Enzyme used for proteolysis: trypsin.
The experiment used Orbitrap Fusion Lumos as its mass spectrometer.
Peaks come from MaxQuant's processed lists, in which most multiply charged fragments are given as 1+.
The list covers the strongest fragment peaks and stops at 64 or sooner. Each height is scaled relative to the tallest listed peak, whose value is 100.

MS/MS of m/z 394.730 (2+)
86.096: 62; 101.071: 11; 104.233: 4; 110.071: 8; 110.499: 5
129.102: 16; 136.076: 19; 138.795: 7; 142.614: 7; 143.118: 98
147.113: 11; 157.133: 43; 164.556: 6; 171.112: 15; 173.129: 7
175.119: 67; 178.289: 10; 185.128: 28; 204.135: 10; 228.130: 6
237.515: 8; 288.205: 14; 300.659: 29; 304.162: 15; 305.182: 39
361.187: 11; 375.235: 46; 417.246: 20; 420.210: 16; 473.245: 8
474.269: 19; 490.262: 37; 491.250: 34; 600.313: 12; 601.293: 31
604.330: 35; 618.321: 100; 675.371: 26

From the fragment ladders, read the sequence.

Precursor record: m/z 394.730 | charge 2+ | neutral mass 787.445 Da.

y series (read from the C-terminus; start 19.018, water plus a proton):
y1 147.113: +128.095 = K
y2 204.135: +57.022 = G
y3 305.182: +101.047 = T
y4 420.210: +115.028 = D
y5 491.250: +71.040 = A
y6 604.330: +113.080 = L/I
y7 675.371: +71.041 = A
Delta (MH+ - last y): 113.08 = L/I

The spectrum matches LALADTGK, whose calculated mass is 787.444 Da. These steps cannot tell L from I.

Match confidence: near certain, 99%
Assigned peaks:
ion	m/z
y1	147.113
y2	204.135
y3	305.182
y4	420.210
y5	491.250
y6	604.330
y7	675.371
b2	185.128
y1-H2O	129.102
a2	157.133
L/I immonium	86.096